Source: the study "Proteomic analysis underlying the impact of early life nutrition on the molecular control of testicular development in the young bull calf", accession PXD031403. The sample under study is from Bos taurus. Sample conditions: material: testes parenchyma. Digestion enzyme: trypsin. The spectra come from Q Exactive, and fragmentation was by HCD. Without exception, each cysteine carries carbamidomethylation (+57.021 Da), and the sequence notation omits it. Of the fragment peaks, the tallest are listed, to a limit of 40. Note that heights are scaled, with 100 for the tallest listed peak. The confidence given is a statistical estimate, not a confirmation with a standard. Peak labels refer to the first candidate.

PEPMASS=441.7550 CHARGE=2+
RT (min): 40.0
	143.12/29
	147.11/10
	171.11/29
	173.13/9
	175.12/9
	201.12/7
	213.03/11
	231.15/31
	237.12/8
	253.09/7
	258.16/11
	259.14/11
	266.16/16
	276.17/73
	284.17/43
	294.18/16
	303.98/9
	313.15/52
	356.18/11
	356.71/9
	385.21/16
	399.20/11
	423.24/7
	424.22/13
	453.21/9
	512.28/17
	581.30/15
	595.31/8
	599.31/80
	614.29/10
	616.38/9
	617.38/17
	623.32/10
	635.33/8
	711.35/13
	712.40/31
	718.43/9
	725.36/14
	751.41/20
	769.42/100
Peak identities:
  143.12 a2
  147.11 y1
  171.11 b2
  173.13 internal LS-CO
  201.12 internal LS
  253.09 internal DH
  266.16 y2-H2O
  284.17 y2
  385.21 y7(2+)
  399.20 y3
  453.21 internal SLDH
  512.28 y4
  581.30 y5-H2O
  599.31 y5
  712.40 y6
  751.41 y7-H2O
  769.42 y7
Peptide candidates: {"LGLSLDHK": "99%"}
Precursor mass error: -1.8 ppm
Bonds covered: 7 of 7
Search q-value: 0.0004
Protein match: procollagen-lysine 5-dioxygenase (PLOD3, F1MET0)
Position in protein: 221-228
Species: Bos taurus
Precursor neutral mass: 881.495 Da
Residues whose order the peaks leave open: none